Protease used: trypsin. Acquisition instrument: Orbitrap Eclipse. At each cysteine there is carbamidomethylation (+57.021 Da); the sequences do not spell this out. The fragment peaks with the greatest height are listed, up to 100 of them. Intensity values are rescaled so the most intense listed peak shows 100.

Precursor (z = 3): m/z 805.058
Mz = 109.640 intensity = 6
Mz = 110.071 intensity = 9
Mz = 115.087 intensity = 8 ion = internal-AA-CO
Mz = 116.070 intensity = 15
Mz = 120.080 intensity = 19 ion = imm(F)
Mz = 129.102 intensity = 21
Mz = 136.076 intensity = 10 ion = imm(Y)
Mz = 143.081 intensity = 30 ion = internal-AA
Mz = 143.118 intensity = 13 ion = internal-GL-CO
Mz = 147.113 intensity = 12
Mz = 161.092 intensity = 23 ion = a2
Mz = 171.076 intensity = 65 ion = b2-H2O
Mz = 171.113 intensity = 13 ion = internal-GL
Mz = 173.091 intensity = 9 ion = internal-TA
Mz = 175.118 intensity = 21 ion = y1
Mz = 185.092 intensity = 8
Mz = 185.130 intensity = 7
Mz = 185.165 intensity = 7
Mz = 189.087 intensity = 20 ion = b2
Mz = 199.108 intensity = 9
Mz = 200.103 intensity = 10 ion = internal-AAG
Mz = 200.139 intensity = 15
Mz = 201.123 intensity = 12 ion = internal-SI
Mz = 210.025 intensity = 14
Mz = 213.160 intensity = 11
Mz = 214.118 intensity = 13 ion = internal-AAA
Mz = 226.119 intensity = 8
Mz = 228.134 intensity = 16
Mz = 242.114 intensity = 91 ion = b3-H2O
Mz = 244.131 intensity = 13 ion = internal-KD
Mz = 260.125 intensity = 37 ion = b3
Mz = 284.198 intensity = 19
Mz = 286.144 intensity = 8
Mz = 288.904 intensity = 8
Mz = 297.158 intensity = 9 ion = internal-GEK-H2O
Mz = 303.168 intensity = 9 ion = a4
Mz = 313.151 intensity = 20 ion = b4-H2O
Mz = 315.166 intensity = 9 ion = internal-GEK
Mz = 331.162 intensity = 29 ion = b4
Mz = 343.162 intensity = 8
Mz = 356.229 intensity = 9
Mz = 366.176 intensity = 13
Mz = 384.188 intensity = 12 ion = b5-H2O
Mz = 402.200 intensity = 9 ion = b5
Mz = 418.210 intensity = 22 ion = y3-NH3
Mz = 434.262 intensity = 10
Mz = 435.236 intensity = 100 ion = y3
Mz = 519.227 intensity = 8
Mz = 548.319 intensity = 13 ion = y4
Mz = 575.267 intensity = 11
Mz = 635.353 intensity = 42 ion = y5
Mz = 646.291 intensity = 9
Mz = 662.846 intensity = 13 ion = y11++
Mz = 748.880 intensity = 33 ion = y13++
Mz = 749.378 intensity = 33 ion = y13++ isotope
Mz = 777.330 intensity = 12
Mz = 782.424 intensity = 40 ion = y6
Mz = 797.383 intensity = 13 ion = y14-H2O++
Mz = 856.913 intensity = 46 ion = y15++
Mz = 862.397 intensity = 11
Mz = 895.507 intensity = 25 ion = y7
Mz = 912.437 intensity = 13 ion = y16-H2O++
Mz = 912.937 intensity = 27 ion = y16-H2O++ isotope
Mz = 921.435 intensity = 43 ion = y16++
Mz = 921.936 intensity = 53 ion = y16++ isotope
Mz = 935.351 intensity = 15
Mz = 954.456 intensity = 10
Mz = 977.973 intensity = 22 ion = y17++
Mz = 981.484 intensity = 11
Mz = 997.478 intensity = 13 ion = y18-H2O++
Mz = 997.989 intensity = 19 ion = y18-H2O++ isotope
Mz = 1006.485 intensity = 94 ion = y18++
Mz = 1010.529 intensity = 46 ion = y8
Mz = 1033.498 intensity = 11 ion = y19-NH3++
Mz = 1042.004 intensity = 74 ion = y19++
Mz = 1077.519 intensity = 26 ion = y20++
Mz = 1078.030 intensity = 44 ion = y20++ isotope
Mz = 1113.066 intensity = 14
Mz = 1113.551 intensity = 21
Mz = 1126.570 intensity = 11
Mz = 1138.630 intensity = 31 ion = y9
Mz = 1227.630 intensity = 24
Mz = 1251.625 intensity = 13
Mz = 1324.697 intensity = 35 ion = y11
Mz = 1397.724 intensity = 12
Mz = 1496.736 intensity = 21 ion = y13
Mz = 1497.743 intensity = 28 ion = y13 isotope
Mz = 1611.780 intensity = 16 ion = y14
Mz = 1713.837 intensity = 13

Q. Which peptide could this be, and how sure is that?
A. {"STAAAGLETDGDGEKDLFSIPYR": "99%"}

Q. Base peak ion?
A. The peak at m/z 435.236 is the ion y3, which here means the last 3 residues (PYR), charge 1+.

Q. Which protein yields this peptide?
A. Bestrophin (TGME49_319620, A0A125YV75), residues 519 to 541.

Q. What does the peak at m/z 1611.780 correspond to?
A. The peak at m/z 1611.780 comes from y14, that is, the last 14 residues (DGDGEKDLFSIPYR), charge 1+.